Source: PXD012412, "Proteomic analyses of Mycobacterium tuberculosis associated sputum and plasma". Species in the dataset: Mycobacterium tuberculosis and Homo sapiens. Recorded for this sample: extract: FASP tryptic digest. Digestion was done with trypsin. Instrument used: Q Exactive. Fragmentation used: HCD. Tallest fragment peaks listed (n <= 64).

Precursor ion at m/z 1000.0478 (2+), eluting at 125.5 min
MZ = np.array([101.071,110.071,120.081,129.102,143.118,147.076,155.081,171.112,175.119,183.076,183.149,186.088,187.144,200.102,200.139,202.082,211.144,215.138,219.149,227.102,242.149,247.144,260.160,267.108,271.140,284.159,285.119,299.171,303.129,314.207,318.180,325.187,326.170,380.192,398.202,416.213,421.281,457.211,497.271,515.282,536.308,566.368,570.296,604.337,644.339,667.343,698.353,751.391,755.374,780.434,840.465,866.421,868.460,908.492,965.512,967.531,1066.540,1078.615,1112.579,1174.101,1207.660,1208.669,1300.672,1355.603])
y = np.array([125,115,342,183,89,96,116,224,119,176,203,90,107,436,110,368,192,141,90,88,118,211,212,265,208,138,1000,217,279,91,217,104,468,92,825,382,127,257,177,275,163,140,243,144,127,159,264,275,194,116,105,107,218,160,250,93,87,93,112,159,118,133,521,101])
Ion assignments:
| m/z | ion |
|---|---|
| 101.071 | immonium Q |
| 120.081 | immonium F |
| 147.076 | y2 |
| 202.082 | b2 |
| 242.149 | y3-18 |
| 260.160 | y3 |
| 285.119 | b3-18 |
| 299.171 | internal LQG |
| 303.129 | b3 |
| 314.207 | internal TIV |
| 326.170 | internal PID |
| 398.202 | b4-18 |
| 416.213 | b4 |
| 421.281 | internal PLPI |
| 457.211 | internal PIDM |
| 497.271 | b5-18 |
| 515.282 | b5 |
| 536.308 | internal PLPID |
| 570.296 | internal PIDML |
| 644.339 | b6-18 |
| 667.343 | internal PLPIDM |
| 698.353 | internal PIDMLQ |
Top candidate: NSTIVFPLPIDMLQGIIGA, probability 0.90
Modifications: none | Chemical formula: C92H151N21O26S | Mass error: -2.5 ppm | Bonds covered: 6 of 18 | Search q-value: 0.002 | Protein: Stomatin (STOM, P27105) | Location: 264-282 | Protein's organism: Homo sapiens | Precursor neutral mass: 1998.081 Da